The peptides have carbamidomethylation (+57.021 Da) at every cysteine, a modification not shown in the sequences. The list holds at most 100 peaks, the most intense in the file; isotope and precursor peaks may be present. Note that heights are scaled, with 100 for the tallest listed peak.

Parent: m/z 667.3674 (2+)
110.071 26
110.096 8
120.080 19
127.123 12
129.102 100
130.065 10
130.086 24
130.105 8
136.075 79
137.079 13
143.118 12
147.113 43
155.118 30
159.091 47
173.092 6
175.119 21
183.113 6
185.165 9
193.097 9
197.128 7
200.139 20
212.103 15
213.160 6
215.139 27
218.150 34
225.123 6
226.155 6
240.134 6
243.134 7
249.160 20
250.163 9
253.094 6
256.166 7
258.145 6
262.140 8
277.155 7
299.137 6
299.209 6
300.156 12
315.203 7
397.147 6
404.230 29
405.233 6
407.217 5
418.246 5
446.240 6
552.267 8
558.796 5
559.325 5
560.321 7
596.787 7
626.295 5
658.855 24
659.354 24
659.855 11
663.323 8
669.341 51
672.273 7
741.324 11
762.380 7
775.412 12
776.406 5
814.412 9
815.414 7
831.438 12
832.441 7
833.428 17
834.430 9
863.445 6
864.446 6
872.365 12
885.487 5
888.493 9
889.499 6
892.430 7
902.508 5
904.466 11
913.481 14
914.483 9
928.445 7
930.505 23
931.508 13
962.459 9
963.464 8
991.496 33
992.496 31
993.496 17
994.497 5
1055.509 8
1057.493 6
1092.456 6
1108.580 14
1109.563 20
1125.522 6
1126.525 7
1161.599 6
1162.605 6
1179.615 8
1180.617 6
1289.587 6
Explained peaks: {"147.11": "y_1", "218.15": "y_2", "404.23": "y_3", "560.32": "y_5", "775.41": "y_7", "888.49": "y_8", "1108.58": "y_10", "1179.62": "y_11", "155.12": "b_1", "226.16": "b_2", "446.24": "b_4", "559.33": "b_5", "831.44": "b_8", "930.51": "b_9", "558.80": "b_10^2+", "129.10": "y_1-H2O", "130.09": "y_1-NH3", "200.14": "y_2-H2O", "1161.60": "y_11-H2O", "814.41": "b_8-NH3", "407.22": "b_8-H2O^2+", "913.48": "b_9-NH3", "127.12": "a_1", "418.25": "a_4", "902.51": "a_9", "658.86": "precursor-NH3^2+", "240.13": "int. TGV-H2O", "258.15": "int. TGV", "136.08": "immonium Y", "159.09": "immonium W", "130.11": "y_1-H2O iso1", "137.08": "immonium Y iso1", "405.23": "y_3 iso1", "659.35": "precursor-NH3^2+ iso1", "659.86": "precursor-NH3^2+ iso2", "815.41": "b_8-NH3 iso1", "832.44": "b_8 iso1", "889.50": "y_8 iso1", "914.48": "b_9-NH3 iso1", "931.51": "b_9 iso1", "1162.61": "y_11-H2O iso1", "1180.62": "y_11 iso1"}
Assignment: (+26)-KAGYLNTGVWAK
Conf.: fairly high, 90%
Lower-ranked matches: n/a
Modifications: an acetaldehyde adduct on the N-terminus | Monoisotopic mass: 1332.7190 Da | Precursor mass error: +0.9 ppm | Matched intensity: 53% | Cleavages seen: 9 of 11 | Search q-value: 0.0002 | From protein: Phosphoserine aminotransferase (serC, A0A2D3L5L3) | Protein positions: 90-101 | Species: Prevotella intermedia | Observed mass: 1332.720 Da | Order taken from the database: G3-Y4, N6-T7

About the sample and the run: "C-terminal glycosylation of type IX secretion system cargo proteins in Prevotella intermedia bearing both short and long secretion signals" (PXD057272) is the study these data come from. organism=Prevotella intermedia ATCC 25611 = DSM 20706. Conditions of this sample: strain: ATCC 25611; medium: brain-heart infusion and tryptic soy broth with hemin, vitamin K and cysteine; time: 24 h growth. Protein digestion was performed with trypsin. Recorded on Orbitrap Fusion Lumos.